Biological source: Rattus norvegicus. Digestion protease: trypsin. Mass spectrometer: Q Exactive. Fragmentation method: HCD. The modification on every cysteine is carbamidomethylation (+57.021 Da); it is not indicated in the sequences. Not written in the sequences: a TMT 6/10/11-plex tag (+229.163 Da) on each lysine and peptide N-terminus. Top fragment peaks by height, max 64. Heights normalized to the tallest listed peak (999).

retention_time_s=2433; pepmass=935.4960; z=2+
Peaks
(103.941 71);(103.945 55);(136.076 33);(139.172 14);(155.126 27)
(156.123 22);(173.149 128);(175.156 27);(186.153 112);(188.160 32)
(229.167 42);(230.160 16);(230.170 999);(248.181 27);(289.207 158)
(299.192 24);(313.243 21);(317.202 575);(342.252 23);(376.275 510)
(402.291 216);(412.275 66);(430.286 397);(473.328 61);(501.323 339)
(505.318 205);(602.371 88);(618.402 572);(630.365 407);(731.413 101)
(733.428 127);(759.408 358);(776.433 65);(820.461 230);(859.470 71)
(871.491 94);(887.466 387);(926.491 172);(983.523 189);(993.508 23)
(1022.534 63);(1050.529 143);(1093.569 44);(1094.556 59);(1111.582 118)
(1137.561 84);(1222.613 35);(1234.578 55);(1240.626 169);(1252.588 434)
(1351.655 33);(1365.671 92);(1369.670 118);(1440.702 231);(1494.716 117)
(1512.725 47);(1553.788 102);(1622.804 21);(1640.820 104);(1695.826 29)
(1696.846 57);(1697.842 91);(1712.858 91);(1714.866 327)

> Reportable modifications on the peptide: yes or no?
No.

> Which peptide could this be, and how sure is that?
{"SIAEEQYSDLEK": "very high"}

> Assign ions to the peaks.
  136.076 Y immonium
  230.170 intact tag
  289.207 a1
  317.202 b1
  376.275 y1
  402.291 a2
  412.275 b2-H2O
  430.286 b2
  473.328 a3
  501.323 b3
  505.318 y2
  602.371 a4
  618.402 y3
  630.365 b4
  731.413 a5
  733.428 y4
  759.408 b5
  820.461 y5
  859.470 a6
  887.466 b6
  926.491 prec-H2O^2+
  983.523 y6
  1022.534 a7
  1050.529 b7
  1093.569 y7-H2O
  1094.556 y7-NH3
  1111.582 y7
  1137.561 b8
  1222.613 y8-H2O
  1234.578 b9-H2O
  1240.626 y8
  1252.588 b9
  1351.655 y9-H2O
  1365.671 b10
  1369.670 y9
  1440.702 y10
  1494.716 b11
  1553.788 y11

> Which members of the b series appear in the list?
b1, b2, b3, b4, b5, b6, b7, b8, b9, b10 and b11.

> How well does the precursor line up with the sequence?
By calculation the m/z is 935.4959, which means an error of +0.1 ppm.